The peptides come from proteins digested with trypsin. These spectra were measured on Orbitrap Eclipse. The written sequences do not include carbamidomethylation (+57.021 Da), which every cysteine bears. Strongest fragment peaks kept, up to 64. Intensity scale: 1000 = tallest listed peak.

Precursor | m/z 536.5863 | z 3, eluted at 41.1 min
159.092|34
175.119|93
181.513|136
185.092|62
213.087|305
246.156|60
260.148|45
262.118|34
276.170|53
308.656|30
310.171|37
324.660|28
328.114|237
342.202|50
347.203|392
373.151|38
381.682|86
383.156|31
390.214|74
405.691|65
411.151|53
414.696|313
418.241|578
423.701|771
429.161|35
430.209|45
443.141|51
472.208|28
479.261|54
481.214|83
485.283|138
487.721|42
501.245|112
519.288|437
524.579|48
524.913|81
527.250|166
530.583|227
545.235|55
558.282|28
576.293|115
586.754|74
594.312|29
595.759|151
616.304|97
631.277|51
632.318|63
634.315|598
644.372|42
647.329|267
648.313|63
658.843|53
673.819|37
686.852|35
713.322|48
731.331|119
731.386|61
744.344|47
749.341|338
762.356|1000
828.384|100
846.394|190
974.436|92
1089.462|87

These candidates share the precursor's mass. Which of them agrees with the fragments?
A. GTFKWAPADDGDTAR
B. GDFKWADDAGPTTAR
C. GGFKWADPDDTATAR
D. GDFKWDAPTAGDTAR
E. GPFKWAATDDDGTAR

C = GGFKWADPDDTATAR. Ion types: b and y; matched: 4 for A, 6 for B, 25 for C, 7 for D and 4 for E.

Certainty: confident
Peak labels: 175.119 y1 | 246.156 y2 | 347.203 y3 | 418.241 y4 | 519.288 y5 | 260.148 y5++ | 634.315 y6 | 749.341 y7 | 846.394 y8 | 423.701 y8++ | 481.214 y9++ | 673.819 y12++ | 262.118 b3 | 390.214 b4 | 576.293 b5 | 647.329 b6 | 762.356 b7 | 381.682 b7++ | 430.209 b8++ | 974.436 b9 | 487.721 b9++ | 1089.462 b10 | 545.235 b10++ | 595.759 b11++ | 631.277 b12++ | 616.304 y6-H2O | 308.656 y6-H2O++ | 731.331 y7-H2O | 828.384 y8-H2O | 414.696 y8-H2O++ | 472.208 y9-H2O++ | 558.282 b5-H2O | 744.344 b7-H2O | 586.754 b11-H2O++ | 530.583 precursor-H2O+++ | 185.092 internal-DP-CO | 213.087 internal-DP | 276.170 internal-FK | 328.114 internal-DPD | 373.151 internal-WAD | 429.161 internal-PDDT | 443.141 internal-DPDD | 501.245 internal-KWAD | 159.092 imm W